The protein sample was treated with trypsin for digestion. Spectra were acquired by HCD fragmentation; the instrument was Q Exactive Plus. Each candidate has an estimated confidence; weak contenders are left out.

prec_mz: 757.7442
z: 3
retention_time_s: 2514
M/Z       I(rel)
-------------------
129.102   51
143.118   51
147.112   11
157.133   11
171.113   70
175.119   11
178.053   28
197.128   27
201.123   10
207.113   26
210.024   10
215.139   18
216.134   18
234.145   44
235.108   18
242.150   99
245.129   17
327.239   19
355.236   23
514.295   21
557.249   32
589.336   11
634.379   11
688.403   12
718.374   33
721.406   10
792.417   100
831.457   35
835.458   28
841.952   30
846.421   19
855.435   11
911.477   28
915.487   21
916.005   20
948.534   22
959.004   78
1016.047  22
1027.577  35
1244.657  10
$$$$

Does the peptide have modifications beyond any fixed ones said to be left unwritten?
Negative.

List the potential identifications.
GLAISFVPSKEDPVLEQVQSK 99%

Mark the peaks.
* 129.10 = y1-H2O
* 143.12 = a2
* 147.11 = y1
* 171.11 = b2
* 197.13 = int(VP)
* 201.12 = int(IS)
* 207.11 = int(SF-CO)
* 216.13 = y2-H2O
* 234.15 = y2
* 235.11 = int(SF)
* 242.15 = b3
* 327.24 = a4
* 355.24 = b4
* 514.30 = y9++
* 589.34 = b6
* 688.40 = b7
* 718.37 = y6
* 792.42 = y14++
* 831.46 = y7
* 841.95 = b16++
* 915.49 = y16++
* 959.00 = y17++
* 1027.58 = y9
* 1244.66 = b12

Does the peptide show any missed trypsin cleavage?
1, C-terminal to K10.